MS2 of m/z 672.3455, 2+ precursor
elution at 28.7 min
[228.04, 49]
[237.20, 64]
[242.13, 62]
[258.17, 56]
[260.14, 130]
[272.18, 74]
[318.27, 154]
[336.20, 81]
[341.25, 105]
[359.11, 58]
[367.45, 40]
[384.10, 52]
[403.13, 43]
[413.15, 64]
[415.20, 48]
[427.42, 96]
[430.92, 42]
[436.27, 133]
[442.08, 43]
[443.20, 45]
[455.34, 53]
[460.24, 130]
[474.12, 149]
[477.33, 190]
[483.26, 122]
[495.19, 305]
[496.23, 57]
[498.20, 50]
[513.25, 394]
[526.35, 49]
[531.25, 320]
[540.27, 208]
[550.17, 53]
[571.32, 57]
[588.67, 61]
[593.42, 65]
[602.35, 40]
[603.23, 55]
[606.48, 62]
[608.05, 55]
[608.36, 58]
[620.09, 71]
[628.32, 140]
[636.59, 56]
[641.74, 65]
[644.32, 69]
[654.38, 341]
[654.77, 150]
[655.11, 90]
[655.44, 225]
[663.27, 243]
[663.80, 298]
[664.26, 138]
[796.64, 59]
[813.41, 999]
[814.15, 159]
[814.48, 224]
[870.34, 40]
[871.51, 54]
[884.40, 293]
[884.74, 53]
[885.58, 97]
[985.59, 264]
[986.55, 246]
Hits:
#1 SASLTAPNGAAQQK (99%)
PTMs: none; Chemical formula: C55H94N18O21; Theoretical neutral mass: 1342.6841 Da; Error: -5.7 ppm; Bonds covered: 8 of 13; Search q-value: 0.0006; Protein: PKZILLA-1 giant polyketide synthase (PKZILLA-1, A0AB34IYJ6); Taxon: Prymnesium parvum; Neutral mass: 1342.676 Da
Ion assignments:
[228.04, 49] b_3-H2O
[237.20, 64] ?
[242.13, 62] ?
[258.17, 56] y_2-NH3
[260.14, 130] ?
[272.18, 74] ?
[318.27, 154] ?
[336.20, 81] ?
[341.25, 105] b_4-H2O
[359.11, 58] b_4
[367.45, 40] ?
[384.10, 52] ?
[403.13, 43] y_3
[413.15, 64] ?
[415.20, 48] ?
[427.42, 96] ?
[430.92, 42] ?
[436.27, 133] ?
[442.08, 43] ?
[443.20, 45] ?
[455.34, 53] ?
[460.24, 130] b_5
[474.12, 149] y_4
[477.33, 190] ?
[483.26, 122] ?
[495.19, 305] ?
[496.23, 57] ?
[498.20, 50] ?
[513.25, 394] b_6-H2O
[526.35, 49] ?
[531.25, 320] b_6
[540.27, 208] ?
[550.17, 53] ?
[571.32, 57] ?
[588.67, 61] ?
[593.42, 65] y_12 2+
[602.35, 40] y_6
[603.23, 55] ?
[606.48, 62] ?
[608.05, 55] ?
[608.36, 58] ?
[620.09, 71] ?
[628.32, 140] b_7
[636.59, 56] ?
[641.74, 65] ?
[644.32, 69] ?
[654.38, 341] ?
[654.77, 150] ?
[655.11, 90] ?
[655.44, 225] ?
[663.27, 243] prec-H2O 2+
[663.80, 298] ?
[664.26, 138] ?
[796.64, 59] ?
[813.41, 999] y_8
[814.15, 159] ?
[814.48, 224] ?
[870.34, 40] b_10
[871.51, 54] ?
[884.40, 293] y_9
[884.74, 53] ?
[885.58, 97] ?
[985.59, 264] y_10
[986.55, 246] ?

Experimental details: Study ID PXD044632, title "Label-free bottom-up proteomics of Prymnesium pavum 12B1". The sample was prepared from Prymnesium parvum. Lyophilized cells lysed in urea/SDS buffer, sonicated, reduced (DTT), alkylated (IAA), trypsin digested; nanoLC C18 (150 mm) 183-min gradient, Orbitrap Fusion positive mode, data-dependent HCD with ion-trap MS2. Protein cleavage by trypsin. MS/MS on Orbitrap Fusion, fragmentation by CID. The fragment scans are low resolution (about ±0.5 m/z).